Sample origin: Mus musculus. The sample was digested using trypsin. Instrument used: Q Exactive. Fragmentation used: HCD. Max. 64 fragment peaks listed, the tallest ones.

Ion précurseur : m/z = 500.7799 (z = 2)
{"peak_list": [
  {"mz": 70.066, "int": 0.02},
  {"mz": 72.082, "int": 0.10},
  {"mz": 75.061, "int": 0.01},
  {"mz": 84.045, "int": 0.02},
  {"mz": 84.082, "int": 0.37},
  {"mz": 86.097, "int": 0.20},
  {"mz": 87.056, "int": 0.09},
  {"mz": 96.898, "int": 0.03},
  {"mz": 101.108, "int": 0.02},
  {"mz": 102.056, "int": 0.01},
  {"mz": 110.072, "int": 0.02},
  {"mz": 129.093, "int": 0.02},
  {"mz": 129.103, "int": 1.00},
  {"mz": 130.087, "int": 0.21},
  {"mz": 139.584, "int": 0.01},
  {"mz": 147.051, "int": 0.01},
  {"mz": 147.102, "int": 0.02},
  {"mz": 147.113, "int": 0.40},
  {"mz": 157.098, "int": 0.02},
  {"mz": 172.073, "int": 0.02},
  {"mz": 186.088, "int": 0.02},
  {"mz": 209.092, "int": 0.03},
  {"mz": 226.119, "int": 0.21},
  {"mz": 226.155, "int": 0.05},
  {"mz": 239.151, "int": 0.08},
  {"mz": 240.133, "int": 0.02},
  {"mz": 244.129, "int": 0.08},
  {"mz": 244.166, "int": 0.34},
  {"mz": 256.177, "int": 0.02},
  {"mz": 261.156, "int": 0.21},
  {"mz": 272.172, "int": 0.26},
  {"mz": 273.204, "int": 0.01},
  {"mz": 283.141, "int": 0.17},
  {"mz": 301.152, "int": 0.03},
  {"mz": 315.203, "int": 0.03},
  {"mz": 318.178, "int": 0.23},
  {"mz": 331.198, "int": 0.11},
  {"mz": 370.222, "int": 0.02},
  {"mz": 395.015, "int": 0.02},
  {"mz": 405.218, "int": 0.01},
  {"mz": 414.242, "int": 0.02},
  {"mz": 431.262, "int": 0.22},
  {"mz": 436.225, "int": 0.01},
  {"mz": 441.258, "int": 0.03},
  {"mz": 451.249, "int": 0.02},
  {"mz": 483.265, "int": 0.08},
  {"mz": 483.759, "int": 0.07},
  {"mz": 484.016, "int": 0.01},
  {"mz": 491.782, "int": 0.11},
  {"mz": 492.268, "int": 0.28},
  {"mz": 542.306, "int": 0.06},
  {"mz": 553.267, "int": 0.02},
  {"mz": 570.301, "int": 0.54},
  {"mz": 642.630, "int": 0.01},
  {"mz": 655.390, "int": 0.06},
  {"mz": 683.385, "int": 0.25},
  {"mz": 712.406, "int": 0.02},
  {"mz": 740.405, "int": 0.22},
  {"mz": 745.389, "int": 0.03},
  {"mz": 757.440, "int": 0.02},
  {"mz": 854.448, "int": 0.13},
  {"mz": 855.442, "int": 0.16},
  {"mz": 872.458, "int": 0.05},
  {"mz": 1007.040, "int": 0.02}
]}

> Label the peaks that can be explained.
72.082 (immonium V) | 84.045 (immonium E-H2O) | 84.082 (immonium K-NH3) | 86.097 (immonium L/I) | 87.056 (immonium N) | 101.108 (immonium K) | 102.056 (immonium E) | 129.103 (y1-H2O) | 130.087 (y1-NH3) | 147.113 (y1) | 172.073 (internal GN) | 186.088 (internal NA) | 239.151 (b2-NH3) | 244.129 (y2-NH3) | 256.177 (b2) | 261.156 (y2) | 301.152 (y3-NH3) | 318.178 (y3) | 370.222 (b3) | 431.262 (y4) | 441.258 (b4) | 451.249 (y8(2+)) | 492.268 (precursor-NH3(2+)) | 542.306 (a5) | 570.301 (b5) | 655.390 (a6) | 683.385 (b6) | 740.405 (b7) | 745.389 (y7) | 854.448 (b8)

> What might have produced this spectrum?
VRNAEIGNK - 0.99

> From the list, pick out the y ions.
y1, y2, y3, y4, y7 and y8.